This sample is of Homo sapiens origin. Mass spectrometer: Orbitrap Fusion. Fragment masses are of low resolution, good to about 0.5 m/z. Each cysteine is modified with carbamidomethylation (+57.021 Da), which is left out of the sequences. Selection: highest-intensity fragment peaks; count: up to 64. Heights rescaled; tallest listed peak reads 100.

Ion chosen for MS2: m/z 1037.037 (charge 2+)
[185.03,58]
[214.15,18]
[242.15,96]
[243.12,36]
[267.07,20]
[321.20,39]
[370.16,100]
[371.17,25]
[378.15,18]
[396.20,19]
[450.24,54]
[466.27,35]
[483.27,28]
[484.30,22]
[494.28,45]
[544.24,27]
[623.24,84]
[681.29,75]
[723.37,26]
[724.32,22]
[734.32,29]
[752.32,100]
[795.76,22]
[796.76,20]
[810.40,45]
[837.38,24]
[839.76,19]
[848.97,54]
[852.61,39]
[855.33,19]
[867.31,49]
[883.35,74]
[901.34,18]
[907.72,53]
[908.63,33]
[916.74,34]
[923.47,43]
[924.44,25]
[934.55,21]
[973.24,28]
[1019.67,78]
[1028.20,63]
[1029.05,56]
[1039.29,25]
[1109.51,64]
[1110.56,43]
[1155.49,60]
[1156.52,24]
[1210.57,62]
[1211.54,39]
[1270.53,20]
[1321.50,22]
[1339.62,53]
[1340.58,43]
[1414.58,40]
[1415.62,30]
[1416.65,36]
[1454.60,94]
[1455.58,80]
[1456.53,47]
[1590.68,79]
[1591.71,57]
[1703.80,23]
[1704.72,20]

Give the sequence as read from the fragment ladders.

Taking the precursor at m/z 1037.037 with its charge of 2+, we get a neutral mass of 2072.059 Da.

Starting from water plus a proton (19.018), the y series reads from the C-terminus:
y ion 185.03: +166.01 = an unread stretch
y ion 321.20: +136.17 = an unread stretch
y ion 450.24: +129.04 = E
y ion 723.37: +273.13 = a gap (could be C(+57.02) + L/I, or S + W, in either order)
y ion 810.40: +87.03 = S
y ion 923.47: +113.07 = L/I
y ion 1109.51: +186.04 = a gap (could be W, or A + D, or E + G, or S + V, in either order)
y ion 1210.57: +101.06 = T
y ion 1339.62: +129.05 = E
y ion 1454.60: +114.98 = D
y ion 1590.68: +136.08 = an unread stretch
y ion 1703.80: +113.12 = L/I
From: last y ion; to: whole peptide (MH+); difference: 369.27 = an unread stretch

b series, reading in from the N-terminus, initial value a proton (1.007):
b2 242.15: +241.14 = a gap (could be K/Q + L/I, in either order)
b3 370.16: +128.01 = K/Q
b4 483.27: +113.11 = L/I
b6 734.32: +251.05 = a gap (could be H + N, in either order)

Reading, N- to C-terminus: <241.14>(K/Q)L<136.08>DET<186.04>LS<273.13>E<136.17><166.01> (unresolved stretches are given as masses). L stands for leucine or isoleucine, which have the same mass.

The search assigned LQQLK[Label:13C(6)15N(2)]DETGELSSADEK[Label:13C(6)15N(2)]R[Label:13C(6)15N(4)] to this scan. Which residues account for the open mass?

LQ weighs 241.143, for the gap of 241.14.
K[Label:13C(6)15N(2)] weighs 136.109, for the gap of 136.08.
GE weighs 186.064, for the gap of 186.04.
SAD weighs 273.096, for the gap of 273.13.
K[Label:13C(6)15N(2)] weighs 136.109, for the gap of 136.17.
R[Label:13C(6)15N(4)] weighs 166.109, for the gap of 166.01.
Whole peptide: calculated 2072.060 Da, measured 2072.059.

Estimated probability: 0.99
Fragment matches: 185.03 = y1+, 321.20 = y2+, 450.24 = y3+, 723.37 = y6+, 810.40 = y7+, 923.47 = y8+, 1109.51 = y10+, 1210.57 = y11+, 1339.62 = y12+, 1454.60 = y13+, 1590.68 = y14+, 795.76 = y14++, 1703.80 = y15+, 852.61 = y15++, 916.74 = y16++, 242.15 = b2+, 370.16 = b3+, 483.27 = b4+, 734.32 = b6+, 1321.50 = y12-H2O+, 466.27 = b4-NH3+, 214.15 = a2+, 1028.20 = prec-H2O++, 371.17 = b3+ iso1, 924.44 = y8+ iso1, 1110.56 = y10+ iso1, 1211.54 = y11+ iso1, 1340.58 = y12+ iso1, 1455.58 = y13+ iso1, 1591.71 = y14+ iso1, 1704.72 = y15+ iso1